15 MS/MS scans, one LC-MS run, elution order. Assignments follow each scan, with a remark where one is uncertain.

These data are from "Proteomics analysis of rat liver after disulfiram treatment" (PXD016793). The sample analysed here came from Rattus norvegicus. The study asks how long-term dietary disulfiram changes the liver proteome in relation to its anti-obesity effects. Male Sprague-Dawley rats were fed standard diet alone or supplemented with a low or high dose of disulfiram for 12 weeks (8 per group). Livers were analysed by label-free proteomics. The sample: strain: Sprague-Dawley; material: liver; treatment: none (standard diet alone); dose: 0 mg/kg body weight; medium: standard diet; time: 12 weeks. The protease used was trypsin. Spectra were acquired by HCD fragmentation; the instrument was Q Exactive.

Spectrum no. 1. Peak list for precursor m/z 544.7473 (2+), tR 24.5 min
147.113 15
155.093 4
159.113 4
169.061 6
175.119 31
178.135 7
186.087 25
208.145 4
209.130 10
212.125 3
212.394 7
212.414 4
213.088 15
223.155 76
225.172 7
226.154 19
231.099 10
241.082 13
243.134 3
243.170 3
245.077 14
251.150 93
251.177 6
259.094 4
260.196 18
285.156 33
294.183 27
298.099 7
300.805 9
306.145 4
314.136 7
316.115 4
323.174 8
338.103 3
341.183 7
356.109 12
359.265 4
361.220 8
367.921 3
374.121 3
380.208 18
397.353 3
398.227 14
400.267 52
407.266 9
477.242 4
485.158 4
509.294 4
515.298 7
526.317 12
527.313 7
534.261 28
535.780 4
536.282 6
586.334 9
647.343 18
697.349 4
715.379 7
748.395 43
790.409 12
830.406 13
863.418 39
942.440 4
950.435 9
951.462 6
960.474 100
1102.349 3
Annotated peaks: 175.119 y1, 231.099 a2, 241.082 b2-H2O, 259.094 b2, 285.156 y5-NH3(2+), 316.115 int(DEA), 341.183 int(DPK), 356.109 b3-H2O, 374.121 b3, 400.267 y3, 485.158 b4-H2O, 515.298 y4, 586.334 y5, 715.379 y6, 830.406 y7
Peptide matches:
#1 EEDEADPKR 99%
Elemental formula: C43H69N13O20; Explained intensity: 21%; Backbone bonds with an ion: 6 of 8; Taxon: Rattus norvegicus

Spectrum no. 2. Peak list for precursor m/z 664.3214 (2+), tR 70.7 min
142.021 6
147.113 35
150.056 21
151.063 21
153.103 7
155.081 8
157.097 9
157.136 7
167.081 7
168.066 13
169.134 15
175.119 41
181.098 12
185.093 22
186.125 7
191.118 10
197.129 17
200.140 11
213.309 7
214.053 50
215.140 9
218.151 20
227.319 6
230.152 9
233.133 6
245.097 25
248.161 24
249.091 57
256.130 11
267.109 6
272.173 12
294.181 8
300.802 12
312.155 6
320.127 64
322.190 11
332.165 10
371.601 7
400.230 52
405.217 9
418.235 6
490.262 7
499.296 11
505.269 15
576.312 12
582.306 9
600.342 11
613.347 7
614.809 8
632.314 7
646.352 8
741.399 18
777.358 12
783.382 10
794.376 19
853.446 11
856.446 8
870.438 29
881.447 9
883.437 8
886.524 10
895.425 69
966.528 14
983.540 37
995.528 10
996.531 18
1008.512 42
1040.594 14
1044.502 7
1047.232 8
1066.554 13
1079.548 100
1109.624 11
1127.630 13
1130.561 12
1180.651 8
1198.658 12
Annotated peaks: 175.119 y1, 185.093 b2-CH4SO, 249.091 b2, 256.130 b3-CH4SO, 320.127 b3, 332.165 int(M(ox)AL), 400.230 y4-H2O, 418.235 y4, 505.269 y5, 576.312 y6, 777.358 y7-NH3, 794.376 y7, 895.425 y8, 1008.512 y9, 1079.548 y10
Peptide matches:
#1 TM(ox)ALTW(diox)ASSGVR 90%
Elemental formula: C55H90N16O20S; Explained intensity: 41%; Backbone bonds with an ion: 8 of 11; Taxon: Rattus norvegicus

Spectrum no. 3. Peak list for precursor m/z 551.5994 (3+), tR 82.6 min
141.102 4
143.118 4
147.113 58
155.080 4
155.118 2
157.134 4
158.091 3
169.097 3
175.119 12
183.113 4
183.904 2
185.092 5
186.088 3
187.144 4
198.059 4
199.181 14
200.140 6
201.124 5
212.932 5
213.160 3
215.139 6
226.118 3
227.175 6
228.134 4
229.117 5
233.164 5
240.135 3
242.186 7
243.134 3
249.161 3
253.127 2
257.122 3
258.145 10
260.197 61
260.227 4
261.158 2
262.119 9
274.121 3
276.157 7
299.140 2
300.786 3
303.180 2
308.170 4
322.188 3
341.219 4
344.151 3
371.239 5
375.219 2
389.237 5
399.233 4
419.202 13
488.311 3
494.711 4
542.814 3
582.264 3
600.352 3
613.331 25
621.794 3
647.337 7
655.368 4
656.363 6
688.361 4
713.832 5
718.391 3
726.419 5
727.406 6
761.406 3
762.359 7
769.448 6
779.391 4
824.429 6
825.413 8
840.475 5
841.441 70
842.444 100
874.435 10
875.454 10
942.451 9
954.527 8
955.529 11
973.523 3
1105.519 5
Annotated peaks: 147.113 y1, 226.118 b3, 258.145 y2-H2O, 276.157 y2, 389.237 y3, 621.794 y9(2+), 713.832 y11(2+), 762.359 y12(2+), 779.391 y6, 942.451 y7, 1105.519 y8
Peptide matches:
#1 GAPPSHYYENFLEK picked at isotope +1 99%
Elemental formula: C77H106N18O23; Explained intensity: 16%; Backbone bonds with an ion: 9 of 13; Taxon: Rattus norvegicus

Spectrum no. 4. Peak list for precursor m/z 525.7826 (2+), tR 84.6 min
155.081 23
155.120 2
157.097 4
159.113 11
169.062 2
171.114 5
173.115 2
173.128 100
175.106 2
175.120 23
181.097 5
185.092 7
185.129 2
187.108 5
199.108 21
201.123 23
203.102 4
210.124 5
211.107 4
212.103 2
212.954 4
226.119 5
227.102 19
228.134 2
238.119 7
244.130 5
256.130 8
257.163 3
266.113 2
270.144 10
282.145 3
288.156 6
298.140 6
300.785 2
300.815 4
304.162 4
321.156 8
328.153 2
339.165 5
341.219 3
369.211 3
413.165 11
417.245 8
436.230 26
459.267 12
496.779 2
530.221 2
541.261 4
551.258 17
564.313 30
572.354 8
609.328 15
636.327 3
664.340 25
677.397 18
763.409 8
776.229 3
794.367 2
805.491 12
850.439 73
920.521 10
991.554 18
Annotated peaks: 159.113 int(VS-CO), 173.128 a2, 175.120 y1, 187.108 int(VS), 201.123 b2, 270.144 b3-H2O, 288.156 b3, 369.211 b4-H2O, 436.230 y4, 551.258 y5, 664.340 y6, 763.409 y7, 850.439 y8
Peptide matches:
#1 TVSVLN(deam)GGFR 99%
Elemental formula: C46H75N13O15; Explained intensity: 49%; Backbone bonds with an ion: 6 of 9; Taxon: Rattus norvegicus

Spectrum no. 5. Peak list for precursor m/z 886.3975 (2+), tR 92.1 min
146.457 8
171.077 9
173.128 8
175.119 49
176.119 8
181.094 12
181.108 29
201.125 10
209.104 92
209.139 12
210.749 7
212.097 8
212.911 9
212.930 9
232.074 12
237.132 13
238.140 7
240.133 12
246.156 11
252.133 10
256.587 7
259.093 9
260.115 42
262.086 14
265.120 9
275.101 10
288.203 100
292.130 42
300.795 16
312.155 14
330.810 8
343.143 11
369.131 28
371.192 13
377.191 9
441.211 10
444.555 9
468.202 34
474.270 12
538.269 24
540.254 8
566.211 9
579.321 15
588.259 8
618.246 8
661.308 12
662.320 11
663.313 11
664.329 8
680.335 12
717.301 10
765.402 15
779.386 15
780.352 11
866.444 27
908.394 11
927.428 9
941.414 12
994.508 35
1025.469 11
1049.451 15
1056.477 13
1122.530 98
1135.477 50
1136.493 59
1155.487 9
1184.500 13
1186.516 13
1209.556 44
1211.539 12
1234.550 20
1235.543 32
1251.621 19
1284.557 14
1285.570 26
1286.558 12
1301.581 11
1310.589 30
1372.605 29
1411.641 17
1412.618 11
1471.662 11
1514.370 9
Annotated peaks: 173.128 a2, 175.119 y1, 201.125 b2, 246.156 y2, 343.143 b3-H2O, 662.320 y6-H2O, 663.313 y6-NH3, 680.335 y6, 1025.469 y9, 1122.530 y10, 1209.556 y11, 1310.589 y12, 1411.641 y13
Peptide matches:
#1 VTC(cam)TTSPMDVSFAEAR 90%
Elemental formula: C73H118N20O27S2; Explained intensity: 20%; Backbone bonds with an ion: 9 of 15

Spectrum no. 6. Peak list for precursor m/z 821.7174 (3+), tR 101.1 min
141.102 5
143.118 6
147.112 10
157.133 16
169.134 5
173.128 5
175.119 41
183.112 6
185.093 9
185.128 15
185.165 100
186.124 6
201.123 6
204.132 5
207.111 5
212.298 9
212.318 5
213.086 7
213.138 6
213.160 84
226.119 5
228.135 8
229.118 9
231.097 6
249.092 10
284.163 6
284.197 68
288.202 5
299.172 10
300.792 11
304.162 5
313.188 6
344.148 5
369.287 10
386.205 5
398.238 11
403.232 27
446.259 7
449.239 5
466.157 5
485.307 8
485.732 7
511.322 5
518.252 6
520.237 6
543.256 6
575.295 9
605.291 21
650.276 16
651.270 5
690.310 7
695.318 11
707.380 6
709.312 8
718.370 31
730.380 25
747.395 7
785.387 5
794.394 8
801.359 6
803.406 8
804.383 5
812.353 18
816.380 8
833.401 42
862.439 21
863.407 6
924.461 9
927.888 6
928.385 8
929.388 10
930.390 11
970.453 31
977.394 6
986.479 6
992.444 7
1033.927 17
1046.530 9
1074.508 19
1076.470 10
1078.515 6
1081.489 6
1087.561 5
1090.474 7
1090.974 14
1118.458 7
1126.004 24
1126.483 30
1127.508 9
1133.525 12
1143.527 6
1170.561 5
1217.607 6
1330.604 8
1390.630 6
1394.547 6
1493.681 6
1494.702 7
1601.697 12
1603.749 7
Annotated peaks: 157.133 int(IA-CO), 173.128 int(IS-CO), 175.119 y1, 183.112 int(IS-H2O), 185.093 int(DP-CO), 185.128 int(IA), 185.165 a2, 201.123 int(IS), 213.086 int(DP), 213.160 b2, 228.135 int(IN), 229.118 int(DI), 284.197 b3, 299.172 int(AIN), 304.162 y2, 386.205 y3-NH3, 398.238 int(AINV), 403.232 y3, 485.732 y8(2+), 511.322 b5, 518.252 y4, 605.291 y5, 695.318 y12(2+), 718.370 y6, 730.380 b7-NH3, 747.395 b7, 801.359 y14(2+), 816.380 y7-NH3, 833.401 y7, 862.439 b8, 970.453 y8, 1033.927 y18(2+), 1074.508 b10, 1081.489 y19-H2O(2+), 1090.474 y19(2+), 1090.974 y19(2+) isotope, 1126.004 y20(2+), 1133.525 y9, 1330.604 b13, 1493.681 b14, 1601.697 y14
Peptide matches:
#1 VIAINVDDPDAANYHDISDVER plus a sodium ion in place of a proton (+21.982 Da), site not determined 90%
Taxon: Rattus norvegicus

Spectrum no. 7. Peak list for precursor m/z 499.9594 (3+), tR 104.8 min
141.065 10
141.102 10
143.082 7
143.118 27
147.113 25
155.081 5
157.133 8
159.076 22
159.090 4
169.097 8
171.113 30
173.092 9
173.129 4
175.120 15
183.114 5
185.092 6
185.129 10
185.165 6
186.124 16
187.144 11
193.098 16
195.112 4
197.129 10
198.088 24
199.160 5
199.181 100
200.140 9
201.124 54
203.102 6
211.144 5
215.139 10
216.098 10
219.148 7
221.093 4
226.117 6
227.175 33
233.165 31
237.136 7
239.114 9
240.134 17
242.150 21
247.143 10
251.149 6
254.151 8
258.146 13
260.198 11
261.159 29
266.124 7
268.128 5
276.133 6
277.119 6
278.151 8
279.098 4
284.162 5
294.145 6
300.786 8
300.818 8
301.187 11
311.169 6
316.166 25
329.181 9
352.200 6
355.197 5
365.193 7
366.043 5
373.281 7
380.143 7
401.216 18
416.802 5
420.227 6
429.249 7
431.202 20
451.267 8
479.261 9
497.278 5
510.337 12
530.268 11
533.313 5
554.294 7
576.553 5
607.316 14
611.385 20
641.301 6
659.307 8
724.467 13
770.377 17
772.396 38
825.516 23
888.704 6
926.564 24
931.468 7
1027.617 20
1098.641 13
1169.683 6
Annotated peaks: 141.065 b2-H2O, 147.113 y1, 159.076 b2, 187.144 y3(2+), 198.088 b3-H2O, 216.098 b3, 240.134 int(SGL-H2O), 242.150 int(GLA), 258.146 int(SGL), 260.198 y2, 301.187 a4, 311.169 b4-H2O, 329.181 b4, 373.281 y3, 510.337 y4, 554.294 b7-H2O, 611.385 y5, 724.467 y6, 825.516 y7, 926.564 y8, 1027.617 y9, 1098.641 y10, 1169.683 y11
Peptide matches:
#1 ASGLAATTTITHLLK 99%
Elemental formula: C66H116N18O21; Explained intensity: 28%; Backbone bonds with an ion: 13 of 14; Taxon: Rattus norvegicus

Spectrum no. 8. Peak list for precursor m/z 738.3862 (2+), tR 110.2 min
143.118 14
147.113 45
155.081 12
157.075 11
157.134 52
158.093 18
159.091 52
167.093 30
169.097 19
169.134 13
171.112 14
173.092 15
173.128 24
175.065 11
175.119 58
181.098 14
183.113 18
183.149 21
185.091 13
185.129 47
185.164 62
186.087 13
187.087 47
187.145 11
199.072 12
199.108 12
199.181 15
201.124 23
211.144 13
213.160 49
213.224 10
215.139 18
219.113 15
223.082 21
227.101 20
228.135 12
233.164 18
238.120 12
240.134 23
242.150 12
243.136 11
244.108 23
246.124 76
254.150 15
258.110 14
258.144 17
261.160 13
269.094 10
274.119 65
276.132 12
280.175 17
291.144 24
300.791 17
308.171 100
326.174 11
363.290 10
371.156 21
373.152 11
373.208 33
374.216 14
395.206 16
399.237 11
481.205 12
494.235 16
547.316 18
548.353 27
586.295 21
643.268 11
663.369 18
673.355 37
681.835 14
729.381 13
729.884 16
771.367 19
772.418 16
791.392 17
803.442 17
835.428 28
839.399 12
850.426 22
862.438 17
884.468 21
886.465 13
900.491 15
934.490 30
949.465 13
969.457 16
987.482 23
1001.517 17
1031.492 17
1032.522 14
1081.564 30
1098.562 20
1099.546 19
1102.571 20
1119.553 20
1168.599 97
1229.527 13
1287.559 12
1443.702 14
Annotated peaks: 158.093 y1-NH3, 175.119 y1, 280.175 a2, 308.171 b2, 395.206 b3, 548.353 y4, 663.369 y5, 681.835 y11(2+), 729.381 p-H2O(2+), 729.884 p-NH3(2+), 835.428 y7, 934.490 y8, 1081.564 y9, 1168.599 y10
Peptide matches:
#1 LH(cam)SFVGDDIFLR 75%

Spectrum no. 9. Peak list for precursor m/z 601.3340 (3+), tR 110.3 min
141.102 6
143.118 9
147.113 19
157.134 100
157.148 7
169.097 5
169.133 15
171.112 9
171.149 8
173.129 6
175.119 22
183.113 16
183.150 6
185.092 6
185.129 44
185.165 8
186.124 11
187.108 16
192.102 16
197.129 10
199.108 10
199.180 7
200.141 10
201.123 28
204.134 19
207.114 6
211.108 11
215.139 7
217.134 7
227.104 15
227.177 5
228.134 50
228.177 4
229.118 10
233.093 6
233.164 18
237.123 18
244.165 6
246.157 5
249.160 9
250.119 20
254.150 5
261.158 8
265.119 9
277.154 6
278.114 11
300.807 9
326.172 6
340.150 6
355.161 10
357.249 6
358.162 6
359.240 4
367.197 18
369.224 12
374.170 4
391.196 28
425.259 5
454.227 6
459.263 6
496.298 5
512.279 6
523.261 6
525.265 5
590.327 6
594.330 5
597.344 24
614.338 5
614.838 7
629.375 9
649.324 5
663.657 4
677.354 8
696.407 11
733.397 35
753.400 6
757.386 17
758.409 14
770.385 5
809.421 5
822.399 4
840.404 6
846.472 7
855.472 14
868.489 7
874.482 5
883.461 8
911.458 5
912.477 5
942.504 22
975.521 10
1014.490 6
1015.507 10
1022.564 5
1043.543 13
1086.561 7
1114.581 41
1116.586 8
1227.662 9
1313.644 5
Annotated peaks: 147.113 y1, 157.134 a2, 185.129 b2, 186.124 y2-H2O, 187.108 y2-NH3, 204.134 y2, 367.197 y3, 391.196 int(LNY), 594.330 y5, 614.338 y10(2+), 614.838 y10(2+) isotope, 757.386 y6, 809.421 y13(2+), 942.504 y7, 1043.543 y8, 1114.581 y9, 1227.662 y10
Peptide matches:
#1 AILNYIATK(cam)YNLYGK 90%
Elemental formula: C85H132N20O23; Explained intensity: 33%; Backbone bonds with an ion: 10 of 14

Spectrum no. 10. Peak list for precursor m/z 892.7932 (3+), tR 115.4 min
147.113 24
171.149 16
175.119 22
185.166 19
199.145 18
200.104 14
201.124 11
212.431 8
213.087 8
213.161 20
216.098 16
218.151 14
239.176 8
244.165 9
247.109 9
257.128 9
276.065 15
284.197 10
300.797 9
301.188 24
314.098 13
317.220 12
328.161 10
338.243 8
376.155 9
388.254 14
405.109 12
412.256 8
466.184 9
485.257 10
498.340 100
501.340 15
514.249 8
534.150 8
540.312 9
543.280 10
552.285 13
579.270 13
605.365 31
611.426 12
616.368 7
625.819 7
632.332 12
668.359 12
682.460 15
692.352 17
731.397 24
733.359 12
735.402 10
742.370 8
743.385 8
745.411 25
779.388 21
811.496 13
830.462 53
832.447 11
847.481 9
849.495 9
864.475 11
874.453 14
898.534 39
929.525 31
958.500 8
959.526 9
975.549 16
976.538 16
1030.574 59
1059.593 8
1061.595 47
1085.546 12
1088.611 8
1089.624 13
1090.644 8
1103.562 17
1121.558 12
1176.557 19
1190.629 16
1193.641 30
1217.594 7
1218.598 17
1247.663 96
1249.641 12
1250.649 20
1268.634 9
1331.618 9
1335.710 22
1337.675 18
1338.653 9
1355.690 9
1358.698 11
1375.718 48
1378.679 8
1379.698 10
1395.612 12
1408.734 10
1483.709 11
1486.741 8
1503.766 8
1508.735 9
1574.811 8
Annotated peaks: 147.113 y1, 201.124 y2-NH3, 218.151 y2, 284.197 int(IAV), 317.220 y3, 388.254 y4, 485.257 b4, 501.340 y5, 552.285 b10-H2O(2+), 616.368 y6, 625.819 b11-H2O(2+), 632.332 b5, 731.397 y7, 733.359 b13-H2O(2+), 742.370 b13(2+), 745.411 b6, 830.462 y8, 832.447 b7, 929.525 y9, 1030.574 y10, 1103.562 b10-H2O, 1121.558 b10, 1193.641 y11, 1250.649 b11-H2O, 1268.634 b11, 1337.675 b12-H2O, 1355.690 b12, 1408.734 y13, 1483.709 b13
Peptide matches:
#1 PIHHFISTSTFSQYTVVDDIAVAK 99%
Elemental formula: C123H186N30O37; Explained intensity: 31%; Backbone bonds with an ion: 18 of 23

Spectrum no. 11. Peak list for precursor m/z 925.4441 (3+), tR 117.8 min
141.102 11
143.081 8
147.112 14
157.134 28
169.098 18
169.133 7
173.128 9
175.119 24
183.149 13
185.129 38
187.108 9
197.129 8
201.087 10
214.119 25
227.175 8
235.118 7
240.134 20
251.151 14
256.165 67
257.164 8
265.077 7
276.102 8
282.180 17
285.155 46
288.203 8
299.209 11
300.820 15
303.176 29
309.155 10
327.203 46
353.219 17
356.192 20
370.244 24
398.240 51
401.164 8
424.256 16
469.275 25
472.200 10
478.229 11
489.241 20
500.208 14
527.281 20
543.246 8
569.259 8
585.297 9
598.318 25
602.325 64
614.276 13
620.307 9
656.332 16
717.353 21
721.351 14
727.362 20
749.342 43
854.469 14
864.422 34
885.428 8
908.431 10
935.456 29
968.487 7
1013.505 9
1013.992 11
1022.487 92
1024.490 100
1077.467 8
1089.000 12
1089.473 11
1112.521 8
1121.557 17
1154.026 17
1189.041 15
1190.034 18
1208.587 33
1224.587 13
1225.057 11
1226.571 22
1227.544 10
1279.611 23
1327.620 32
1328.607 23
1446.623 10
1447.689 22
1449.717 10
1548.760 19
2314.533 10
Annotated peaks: 141.102 int(PA-CO), 143.081 int(AA), 157.134 a2, 169.098 int(PA), 175.119 y1, 185.129 b2, 187.108 int(SV), 201.087 int(AE), 214.119 int(AAA), 240.134 int(PAA), 256.165 b3, 285.155 int(AAAA), 299.209 a4, 303.176 y2, 327.203 b4, 370.244 a5, 398.240 b5, 401.164 int(AAEE), 469.275 b6, 489.241 y4, 500.208 int(PPPAD(na)), 585.297 y5-NH3, 598.318 b7, 602.325 y5, 717.353 y6, 727.362 b8, 864.422 y7, 935.456 y8, 1022.487 y9, 1024.490 y20(2+), 1089.000 y21(2+), 1121.557 y10, 1189.041 y23(2+), 1208.587 y11, 1226.571 b13, 1279.611 y12, 1327.620 b14, 1548.760 y15
Peptide matches:
#1 ALAAAAEEPPPADTPAASVSAFDLGEQR, carrying a sodium ion in place of a proton (+21.982 Da) at an undetermined site 90%
Taxon: Rattus norvegicus

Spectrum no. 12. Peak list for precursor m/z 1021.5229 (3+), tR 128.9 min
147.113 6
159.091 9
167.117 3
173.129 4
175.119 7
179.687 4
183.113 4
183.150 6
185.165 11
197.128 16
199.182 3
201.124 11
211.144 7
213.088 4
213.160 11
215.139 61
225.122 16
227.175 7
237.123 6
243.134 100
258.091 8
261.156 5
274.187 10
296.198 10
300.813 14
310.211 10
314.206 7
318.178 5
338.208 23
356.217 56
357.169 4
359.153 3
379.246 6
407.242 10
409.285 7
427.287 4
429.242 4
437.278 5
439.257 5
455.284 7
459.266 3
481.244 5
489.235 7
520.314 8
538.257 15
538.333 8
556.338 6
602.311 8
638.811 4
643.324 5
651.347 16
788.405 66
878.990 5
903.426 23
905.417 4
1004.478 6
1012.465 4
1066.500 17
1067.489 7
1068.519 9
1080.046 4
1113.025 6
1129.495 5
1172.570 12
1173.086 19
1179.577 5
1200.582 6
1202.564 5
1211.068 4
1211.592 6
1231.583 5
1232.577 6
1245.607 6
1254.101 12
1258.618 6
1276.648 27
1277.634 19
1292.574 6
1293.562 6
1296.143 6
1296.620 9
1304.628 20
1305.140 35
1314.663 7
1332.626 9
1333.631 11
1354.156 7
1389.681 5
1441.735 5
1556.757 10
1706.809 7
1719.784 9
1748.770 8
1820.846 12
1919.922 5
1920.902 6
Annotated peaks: 147.113 y1, 173.129 int(VT-CO), 183.113 int(VT-H2O), 183.150 int(PL-CO), 185.165 int(LV-CO), 199.182 int(LL-CO), 201.124 int(VT), 211.144 int(PL), 213.160 int(LV), 215.139 a2, 225.122 b2-H2O, 227.175 int(LL), 243.134 b2, 261.156 y2, 296.198 int(LVT-H2O), 314.206 int(LVT), 318.178 y3, 338.208 b3-H2O, 356.217 b3, 437.278 b4-H2O, 455.284 b4, 481.244 y4, 489.235 int(PIYN(deam)), 538.257 y5, 538.333 b5-H2O, 556.338 b5, 638.811 y11(2+), 651.347 y6, 788.405 y7, 903.426 y8, 1066.500 y9, 1172.570 y21(2+), 1179.577 y10, 1245.607 y22-NH3(2+), 1254.101 y22(2+), 1276.648 y11, 1296.143 y23-NH3(2+), 1304.628 y23(2+), 1305.140 y23(2+) isotope, 1354.156 y24(2+)
Peptide matches:
#1 ELLVTYGEDTADRPLLPIYN(deam)HLGYGNK 99%
Elemental formula: C139H212N34O44; Explained intensity: 62%; Backbone bonds with an ion: 16 of 26; Taxon: Rattus norvegicus

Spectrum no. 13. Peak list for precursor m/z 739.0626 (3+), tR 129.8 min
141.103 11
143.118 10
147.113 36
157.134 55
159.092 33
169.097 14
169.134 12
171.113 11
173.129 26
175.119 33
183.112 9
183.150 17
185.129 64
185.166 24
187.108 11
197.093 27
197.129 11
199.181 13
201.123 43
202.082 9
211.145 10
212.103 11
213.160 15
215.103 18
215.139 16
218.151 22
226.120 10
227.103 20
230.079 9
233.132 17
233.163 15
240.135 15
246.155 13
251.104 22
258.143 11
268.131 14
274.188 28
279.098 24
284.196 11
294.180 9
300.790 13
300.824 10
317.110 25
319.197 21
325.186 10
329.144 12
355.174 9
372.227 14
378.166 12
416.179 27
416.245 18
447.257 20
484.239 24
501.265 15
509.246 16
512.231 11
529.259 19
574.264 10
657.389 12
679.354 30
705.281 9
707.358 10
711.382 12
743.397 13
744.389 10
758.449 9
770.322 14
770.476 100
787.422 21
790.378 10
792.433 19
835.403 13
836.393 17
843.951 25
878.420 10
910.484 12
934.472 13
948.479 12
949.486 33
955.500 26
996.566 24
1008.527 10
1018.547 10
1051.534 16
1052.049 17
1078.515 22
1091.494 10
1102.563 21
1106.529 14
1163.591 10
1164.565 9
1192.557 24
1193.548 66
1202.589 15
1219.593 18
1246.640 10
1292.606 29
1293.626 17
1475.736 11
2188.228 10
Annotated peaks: 147.113 y1, 173.129 a2, 183.112 b2-H2O, 201.123 b2, 218.151 y2, 317.110 int(SDN), 319.197 y3, 329.144 int(DNV), 416.179 int(SDNV), 447.257 y4, 501.265 a5, 512.231 b5-NH3, 529.259 b5, 770.476 y7, 787.422 y14(2+), 843.951 y15(2+), 878.420 b8, 996.566 y9, 1051.534 y19(2+), 1202.589 b11-NH3, 1219.593 b11
Peptide matches:
#1 ISDNVLVDINNPEPLIQTAK plus a sodium ion in place of a proton (+21.982 Da), site not determined 90%

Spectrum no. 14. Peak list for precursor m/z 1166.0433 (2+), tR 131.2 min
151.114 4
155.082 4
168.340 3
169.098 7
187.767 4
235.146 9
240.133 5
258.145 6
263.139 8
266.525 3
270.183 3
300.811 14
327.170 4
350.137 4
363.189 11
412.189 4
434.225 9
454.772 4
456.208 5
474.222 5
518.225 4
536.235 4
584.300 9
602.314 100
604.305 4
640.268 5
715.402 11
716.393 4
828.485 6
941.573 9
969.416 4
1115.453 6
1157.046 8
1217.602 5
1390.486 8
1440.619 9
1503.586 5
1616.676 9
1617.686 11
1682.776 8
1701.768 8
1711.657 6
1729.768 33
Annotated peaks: 169.098 int(PA), 235.146 a2, 240.133 int(PAA), 258.145 y2-H2O, 263.139 b2, 350.137 int(YEG), 363.189 y3, 434.225 y4, 456.208 int(PAASE), 518.225 b5-H2O, 536.235 b5, 584.300 y6-H2O, 602.314 y6, 715.402 y7, 828.485 y8, 941.573 y9, 1115.453 b10, 1157.046 p-H2O(2+), 1440.619 y13, 1503.586 b13, 1616.676 b14, 1617.686 b14 isotope, 1682.776 y15, 1701.768 a15, 1729.768 b15
Peptide matches:
#1 VYEGSILEADC(cam)DILIPAASEK with a calcium ion in place of two protons (+37.947 Da); the site is not settled 90%
Taxon: Rattus norvegicus

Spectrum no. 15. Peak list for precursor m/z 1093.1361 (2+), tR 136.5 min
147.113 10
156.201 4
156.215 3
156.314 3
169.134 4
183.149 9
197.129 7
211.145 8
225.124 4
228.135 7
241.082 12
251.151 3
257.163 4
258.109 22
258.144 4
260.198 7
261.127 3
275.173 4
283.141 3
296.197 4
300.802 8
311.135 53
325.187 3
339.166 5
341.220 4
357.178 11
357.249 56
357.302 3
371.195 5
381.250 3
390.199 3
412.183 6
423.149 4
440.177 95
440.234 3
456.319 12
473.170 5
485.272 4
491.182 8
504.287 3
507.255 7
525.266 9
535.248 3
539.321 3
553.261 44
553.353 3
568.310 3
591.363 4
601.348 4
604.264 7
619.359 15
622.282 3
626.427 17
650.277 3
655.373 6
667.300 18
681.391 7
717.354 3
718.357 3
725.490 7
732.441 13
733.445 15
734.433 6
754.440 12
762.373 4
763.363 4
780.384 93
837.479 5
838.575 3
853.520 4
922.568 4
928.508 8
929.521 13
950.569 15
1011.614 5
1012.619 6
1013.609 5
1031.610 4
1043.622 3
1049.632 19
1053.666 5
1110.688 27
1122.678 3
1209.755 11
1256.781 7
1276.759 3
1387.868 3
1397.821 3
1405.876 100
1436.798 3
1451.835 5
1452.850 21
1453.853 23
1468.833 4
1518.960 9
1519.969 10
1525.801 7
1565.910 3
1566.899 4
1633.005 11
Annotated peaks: 147.113 y1, 169.134 int(PV-CO), 183.149 int(LP-CO), 197.129 int(PV), 211.145 int(LP), 228.135 int(LN), 258.109 int(QE), 260.198 y2, 283.141 a3, 296.197 int(PVV), 311.135 b3, 325.187 int(NLP), 339.166 int(ELN-H2O), 341.220 int(LNL), 357.178 int(ELN), 357.249 y3, 371.195 int(QEL), 412.183 a4, 423.149 b4-NH3, 440.177 b4, 456.319 y4, 525.266 a5, 535.248 b5-H2O, 553.261 b5, 568.310 int(PVVGSQ), 626.427 y6, 650.277 b6-NH3, 667.300 b6, 725.490 y7, 762.373 b7-H2O, 763.363 b7-NH3, 780.384 b7, 838.575 y8, 1053.666 y10, 1110.688 y11, 1209.755 y12, 1387.868 y14-H2O, 1405.876 y14, 1518.960 y15, 1519.969 y15 isotope, 1633.005 y16
Peptide matches:
#1 (pyro)-EAQELNLPVVGSQLVGLVPLK 75%